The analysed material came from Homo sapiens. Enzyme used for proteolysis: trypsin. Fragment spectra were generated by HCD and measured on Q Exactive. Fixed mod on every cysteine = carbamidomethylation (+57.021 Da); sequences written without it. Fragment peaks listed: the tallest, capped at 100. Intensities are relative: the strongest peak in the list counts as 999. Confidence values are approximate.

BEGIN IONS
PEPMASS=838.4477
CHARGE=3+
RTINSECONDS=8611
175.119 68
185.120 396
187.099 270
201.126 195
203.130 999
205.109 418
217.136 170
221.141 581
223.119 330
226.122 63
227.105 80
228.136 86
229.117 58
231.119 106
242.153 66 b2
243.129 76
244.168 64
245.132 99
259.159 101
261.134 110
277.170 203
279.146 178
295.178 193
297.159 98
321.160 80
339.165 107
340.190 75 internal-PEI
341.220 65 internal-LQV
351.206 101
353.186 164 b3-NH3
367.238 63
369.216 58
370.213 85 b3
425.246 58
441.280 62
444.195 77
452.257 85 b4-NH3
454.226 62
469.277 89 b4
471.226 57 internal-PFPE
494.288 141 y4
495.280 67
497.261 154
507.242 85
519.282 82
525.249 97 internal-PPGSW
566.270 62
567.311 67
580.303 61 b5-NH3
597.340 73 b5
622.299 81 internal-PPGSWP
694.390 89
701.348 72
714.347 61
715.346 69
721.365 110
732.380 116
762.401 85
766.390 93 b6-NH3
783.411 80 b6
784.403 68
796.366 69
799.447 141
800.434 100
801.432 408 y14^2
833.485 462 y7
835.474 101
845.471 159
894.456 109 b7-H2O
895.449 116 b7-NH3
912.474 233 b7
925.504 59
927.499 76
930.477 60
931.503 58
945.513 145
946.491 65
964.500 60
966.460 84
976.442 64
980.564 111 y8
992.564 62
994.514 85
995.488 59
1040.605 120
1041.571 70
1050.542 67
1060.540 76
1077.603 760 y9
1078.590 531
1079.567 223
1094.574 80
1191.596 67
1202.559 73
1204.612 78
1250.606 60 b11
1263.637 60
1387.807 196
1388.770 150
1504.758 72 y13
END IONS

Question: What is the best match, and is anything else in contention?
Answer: QLQVQWEPPGSWPFPEIFSLK - 0.99